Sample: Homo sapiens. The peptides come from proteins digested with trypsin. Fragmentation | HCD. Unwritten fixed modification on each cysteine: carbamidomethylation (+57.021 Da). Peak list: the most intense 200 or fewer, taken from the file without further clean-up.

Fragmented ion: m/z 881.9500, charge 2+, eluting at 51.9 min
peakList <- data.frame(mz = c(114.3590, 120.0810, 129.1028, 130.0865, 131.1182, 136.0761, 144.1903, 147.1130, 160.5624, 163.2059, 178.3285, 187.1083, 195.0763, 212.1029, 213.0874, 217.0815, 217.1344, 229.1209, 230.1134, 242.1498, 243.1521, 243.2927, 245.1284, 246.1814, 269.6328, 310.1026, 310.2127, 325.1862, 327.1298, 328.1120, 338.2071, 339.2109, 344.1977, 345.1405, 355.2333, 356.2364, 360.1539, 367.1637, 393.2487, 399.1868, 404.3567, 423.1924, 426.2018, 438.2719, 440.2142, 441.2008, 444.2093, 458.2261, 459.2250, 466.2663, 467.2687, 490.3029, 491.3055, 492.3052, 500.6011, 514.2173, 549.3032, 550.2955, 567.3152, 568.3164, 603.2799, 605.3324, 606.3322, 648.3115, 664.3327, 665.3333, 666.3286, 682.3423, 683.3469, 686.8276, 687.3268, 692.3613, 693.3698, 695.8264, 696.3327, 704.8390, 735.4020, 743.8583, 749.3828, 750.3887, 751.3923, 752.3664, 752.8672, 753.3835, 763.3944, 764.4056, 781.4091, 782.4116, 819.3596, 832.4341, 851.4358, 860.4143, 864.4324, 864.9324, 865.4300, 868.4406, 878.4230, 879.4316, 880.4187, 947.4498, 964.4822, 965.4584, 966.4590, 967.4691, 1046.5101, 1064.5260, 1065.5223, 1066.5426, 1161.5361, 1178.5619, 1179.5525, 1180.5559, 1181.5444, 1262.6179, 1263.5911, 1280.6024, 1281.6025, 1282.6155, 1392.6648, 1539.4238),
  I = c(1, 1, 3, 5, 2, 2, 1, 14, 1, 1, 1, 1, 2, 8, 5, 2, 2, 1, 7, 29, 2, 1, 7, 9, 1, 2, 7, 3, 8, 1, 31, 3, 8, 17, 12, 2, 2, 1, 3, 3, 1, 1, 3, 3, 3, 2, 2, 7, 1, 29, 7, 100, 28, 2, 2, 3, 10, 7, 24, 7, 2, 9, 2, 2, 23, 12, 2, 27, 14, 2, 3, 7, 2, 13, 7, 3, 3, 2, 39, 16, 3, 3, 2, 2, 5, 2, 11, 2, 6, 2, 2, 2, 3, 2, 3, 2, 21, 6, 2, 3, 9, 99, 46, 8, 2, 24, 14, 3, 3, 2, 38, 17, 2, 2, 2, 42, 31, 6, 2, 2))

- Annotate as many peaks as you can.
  [(147.1130, "y1+ +K"), (246.1814, "y2+ +V"), (393.2487, "y3+ +F"), (490.3029, "y4+ +P"), (605.3324, "y5+ +D"), (692.3613, "y6+ +S"), (749.3828, "y7+ +G"), (878.4230, "y8+ +Q(deam)"), (965.4584, "y9+ +S"), (1064.5260, "y10+ +V"), (1179.5525, "y11+ +D"), (1280.6024, "y12+ +T"), (704.8390, "y13++ +Q"), (242.1498, "b2+ +QL"), (355.2333, "b3+ +L"), (129.1028, "y1-H2O+"), (130.0865, "y1-NH3+"), (860.4143, "y8-H2O+"), (947.4498, "y9-H2O+"), (1046.5101, "y10-H2O+"), (1161.5361, "y11-H2O+"), (695.8264, "y13-H2O++"), (752.3664, "y14-H2O++"), (338.2071, "b3-NH3+"), (466.2663, "b4-NH3+"), (567.3152, "b5-NH3+"), (682.3423, "b6-NH3+"), (781.4091, "b7-NH3+"), (868.4406, "b8-NH3+"), (187.1083, "int. VS"), (212.1029, "int. QT-H2O"), (213.0874, "int. DP"), (217.0815, "int. TD"), (217.1344, "int. PF-CO"), (230.1134, "int. QT"), (245.1284, "int. PF"), (327.1298, "int. QTD-H2O"), (344.1977, "int. PFV"), (345.1405, "int. QTD"), (360.1539, "int. DPF"), (444.2093, "int. QTDV"), (458.2261, "int. LQTD"), (459.2250, "int. DPFV"), (120.0810, "immonium F"), (243.1521, "b2+ isotope"), (339.2109, "b3-NH3+ isotope"), (356.2364, "b3+ isotope"), (467.2687, "b4-NH3+ isotope"), (491.3055, "y4+ isotope"), (492.3052, "y4+ 2nd isotope"), (568.3164, "b5-NH3+ isotope"), (606.3322, "y5+ isotope"), (683.3469, "b6-NH3+ isotope"), (693.3698, "y6+ isotope"), (696.3327, "y13-H2O++ isotope"), (750.3887, "y7+ isotope"), (751.3923, "y7+ 2nd isotope"), (752.8672, "y14-H2O++ isotope"), (782.4116, "b7-NH3+ isotope"), (879.4316, "y8+ isotope"), (966.4590, "y9+ isotope"), (967.4691, "y9+ 2nd isotope"), (1065.5223, "y10+ isotope"), (1180.5559, "y11+ isotope"), (1281.6025, "y12+ isotope"), (1282.6155, "y12+ 2nd isotope")]

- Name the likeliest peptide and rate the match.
  QLLQTDVSQ(deam)GSDPFVK [very high]

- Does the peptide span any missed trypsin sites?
  Zero missed sites.

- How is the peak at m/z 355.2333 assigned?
  m/z 355.2333, ion b3+, the first 3 residues (QLL), charge 1+.